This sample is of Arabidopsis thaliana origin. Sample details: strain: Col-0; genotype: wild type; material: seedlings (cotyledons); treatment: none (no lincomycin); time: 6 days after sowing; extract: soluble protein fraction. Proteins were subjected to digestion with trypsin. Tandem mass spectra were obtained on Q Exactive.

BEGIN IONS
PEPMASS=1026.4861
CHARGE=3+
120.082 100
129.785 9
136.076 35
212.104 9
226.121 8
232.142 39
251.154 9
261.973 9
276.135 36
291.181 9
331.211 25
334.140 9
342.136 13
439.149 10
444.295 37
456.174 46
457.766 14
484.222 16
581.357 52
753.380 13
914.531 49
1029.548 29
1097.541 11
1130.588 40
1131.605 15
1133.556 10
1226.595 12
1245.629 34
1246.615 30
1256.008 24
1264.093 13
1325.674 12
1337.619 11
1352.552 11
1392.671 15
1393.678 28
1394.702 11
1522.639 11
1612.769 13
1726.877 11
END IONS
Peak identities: y2 +GR 232.142; y3 +V 331.211; y4 +L 444.295; y5 +H 581.357; y5 2+ 291.181; y8 +GYL 914.531; y8 2+ 457.766; y9 +D 1029.548; y10 +T 1130.588; y11 +D 1245.629; y12 +F 1392.671; y14 +GY 1612.769; b3 +AGF 276.135; b12 1352.552; y21-NH3 2+ 1226.595; int. GFE 334.140; F immonium 120.082; Y immonium 136.076
Peptide: AGFEFGWFHTGDIGYFDTDGYLHLVGR - 90%
Formula: C146H193N35O40
Explained intensity: 63%
Bonds covered: 12 of 26
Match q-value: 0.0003
Precursor neutral mass: 3076.436 Da
Stretches of unproven order: A1-F3, E4-D12, G14-Y15, G20-L22, G26-R27